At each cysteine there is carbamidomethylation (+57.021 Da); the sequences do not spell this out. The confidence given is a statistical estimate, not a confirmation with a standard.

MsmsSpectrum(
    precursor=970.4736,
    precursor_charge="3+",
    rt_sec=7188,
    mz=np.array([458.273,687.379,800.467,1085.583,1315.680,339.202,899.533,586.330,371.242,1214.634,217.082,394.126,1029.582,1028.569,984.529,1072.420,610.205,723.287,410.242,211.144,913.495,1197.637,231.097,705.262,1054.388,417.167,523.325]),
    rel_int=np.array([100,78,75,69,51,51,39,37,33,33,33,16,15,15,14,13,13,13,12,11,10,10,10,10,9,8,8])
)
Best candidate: TDYDDIDFSPIQALTEGEVITQSPVR, probability 99%
Calculated mass: 2908.3978 Da; Mass error: +0.4 ppm; Backbone bonds with an ion: 14 of 25; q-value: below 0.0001; Precursor neutral mass: 2908.399 Da; Stretches of unproven order: T1-D2, Y3-D5, D7-S9, P10-L14, P24-R26
What each peak is:
mz,ion
211.144,int PI
217.082,b2+
231.097,int TE
339.202,int PIQ
371.242,y3+
394.126,int DYD
410.242,int PIQA
458.273,y4+
523.325,int PIQAL
586.330,y5+
610.205,b5+
687.379,y6+
705.262,b6-H2O+
723.287,b6+
800.467,y7+
899.533,y8+
1028.569,y9+
1054.388,b9-H2O+
1072.420,b9+
1085.583,y10+
1214.634,y11+
1315.680,y12+

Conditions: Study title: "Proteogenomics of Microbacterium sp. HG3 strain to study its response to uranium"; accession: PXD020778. Sample origin: Microbacterium sp. The sample: strain: HG3. Digested with trypsin. Instrument for these spectra: Q Exactive HF.